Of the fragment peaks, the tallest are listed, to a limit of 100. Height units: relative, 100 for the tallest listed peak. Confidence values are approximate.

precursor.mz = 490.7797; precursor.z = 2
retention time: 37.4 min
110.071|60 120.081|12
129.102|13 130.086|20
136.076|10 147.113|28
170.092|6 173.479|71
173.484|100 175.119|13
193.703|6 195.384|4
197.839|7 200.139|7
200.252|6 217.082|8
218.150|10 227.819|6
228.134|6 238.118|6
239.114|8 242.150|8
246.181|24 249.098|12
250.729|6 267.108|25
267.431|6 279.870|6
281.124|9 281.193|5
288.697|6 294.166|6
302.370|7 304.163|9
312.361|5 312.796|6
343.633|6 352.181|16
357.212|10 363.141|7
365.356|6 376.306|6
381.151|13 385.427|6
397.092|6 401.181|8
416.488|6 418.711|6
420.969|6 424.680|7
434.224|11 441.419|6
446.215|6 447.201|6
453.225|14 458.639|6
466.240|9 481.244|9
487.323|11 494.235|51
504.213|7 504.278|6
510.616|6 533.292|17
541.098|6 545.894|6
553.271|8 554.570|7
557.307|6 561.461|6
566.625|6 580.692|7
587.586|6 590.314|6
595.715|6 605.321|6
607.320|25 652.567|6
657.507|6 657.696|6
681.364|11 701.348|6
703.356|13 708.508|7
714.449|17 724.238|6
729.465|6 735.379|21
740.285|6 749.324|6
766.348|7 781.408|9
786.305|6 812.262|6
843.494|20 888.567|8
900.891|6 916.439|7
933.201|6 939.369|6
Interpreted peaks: 147.113 [y1] | 246.181 [y2] | 487.323 [y4] | 714.449 [y6] | 843.494 [y7] | 267.108 [b2] | 381.151 [b3] | 494.235 [b4] | 607.320 [b5] | 304.163 [b5^2+] | 735.379 [b6] | 129.102 [y1-H2O] | 130.086 [y1-NH3] | 357.212 [y3-NH3] | 249.098 [b2-H2O] | 363.141 [b3-H2O] | 239.114 [a2] | 466.240 [a4] | 110.071 [imm H]
Shortlist:
#1 HENIIQVK - 99%
Modified residues: none; Elemental formula: C43H73N13O13; Explained intensity: 34%; Order not fixed by the main ion series: none

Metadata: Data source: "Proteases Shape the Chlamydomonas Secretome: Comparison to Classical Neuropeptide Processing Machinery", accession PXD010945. Biological source: Chlamydomonas reinhardtii. The sample was digested using trypsin. Acquired on Orbitrap Fusion with HCD.